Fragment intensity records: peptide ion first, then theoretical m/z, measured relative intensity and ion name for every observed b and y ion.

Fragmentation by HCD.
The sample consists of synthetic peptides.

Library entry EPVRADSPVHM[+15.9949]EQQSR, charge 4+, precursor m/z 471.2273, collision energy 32
175.12|16(y1) 262.15|30(y2) 376.51|16(y9+++) 390.21|45(y3) 397.68|5(y6++)
405.52|2(y10+++) 466.21|100(y7++) 515.74|25(y8++) 518.27|26(y4) 519.58|68(y13+++)
540.92|2(b14+++) 552.60|11(y14+++) 564.27|71(y9++) 584.95|6(y15+++) 607.78|41(y10++)
647.31|39(y5) 665.30|11(y11++) 682.82|6(b12++) 700.81|6(y12++) 794.35|31(y6)
931.41|17(y7) 1030.47|3(y8)

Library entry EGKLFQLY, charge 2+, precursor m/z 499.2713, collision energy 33
182.08|100(y1) 295.17|22(y2) 315.17|4(b3) 428.25|8(b4) 575.32|9(b5)
703.38|21(b6) 816.46|7(b7)

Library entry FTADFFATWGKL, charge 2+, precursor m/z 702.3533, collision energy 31
132.10|28(y1) 249.12|95(b2) 260.20|36(y2) 317.22|46(y3) 320.16|7(b3)
435.19|38(b4) 503.30|55(y4) 582.26|13(b5) 604.35|46(y5) 675.38|59(y6)
822.45|62(y7) 969.52|48(y8) 1084.55|54(y9) 1155.58|100(y10) 1256.63|24(y11)

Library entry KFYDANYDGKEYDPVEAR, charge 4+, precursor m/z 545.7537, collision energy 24
175.12|4(y1) 246.16|18(y2) 276.17|3(b2) 286.16|80(y5++) 313.15|2(b5++)
343.68|3(y6++) 370.17|2(b6++) 375.20|100(y3) 439.23|7(b3) 451.71|2(b7++)
474.27|21(y4) 481.22|4(y12+++) 509.22|1(b8++) 537.23|3(b13+++) 553.78|2(y9++)
554.26|18(b4) 569.58|2(b14+++) 571.32|60(y5) 582.29|25(y10++) 625.30|18(b5)
639.80|48(y11++) 666.30|7(b11++) 686.35|5(y6) 721.33|26(y12++) 739.34|29(b6)
747.83|11(b12++) 778.35|4(y13++) 805.34|85(b13++) 849.41|4(y7) 853.87|9(b14++)
902.40|3(b7) 903.40|4(b15++) 978.45|5(y8) 1017.43|2(b8)

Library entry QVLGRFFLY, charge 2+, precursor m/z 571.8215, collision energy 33
182.08|32(y1) 228.13|11(b2) 295.17|8(y2) 341.22|2(b3) 481.28|6(b8++)
554.34|2(b5) 701.41|3(b6) 745.40|2(y5) 802.42|34(y6) 848.48|10(b7)
915.51|100(y7) 961.56|6(b8) 1014.58|8(y8)